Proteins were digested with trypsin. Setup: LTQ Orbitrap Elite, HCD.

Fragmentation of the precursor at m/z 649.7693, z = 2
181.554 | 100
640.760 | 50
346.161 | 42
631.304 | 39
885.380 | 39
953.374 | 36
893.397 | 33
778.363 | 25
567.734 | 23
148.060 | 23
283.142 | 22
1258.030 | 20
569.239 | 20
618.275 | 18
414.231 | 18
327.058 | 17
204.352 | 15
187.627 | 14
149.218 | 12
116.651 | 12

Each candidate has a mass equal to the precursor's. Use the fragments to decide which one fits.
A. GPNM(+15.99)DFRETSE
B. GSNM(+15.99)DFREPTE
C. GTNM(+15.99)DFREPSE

GSNM(+15.99)DFREPTE (B). Number of matched b and y ions: 1 for A, 6 for B and 1 for C.

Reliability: almost certain, 99%
Peak identities:
precursor-H2O++: 640.76
y(3): 346.16
y(5): 631.30
b(8): 953.37
y(7): 893.40
y(6): 778.36
b(10)-NH3++: 567.73
y(1): 148.06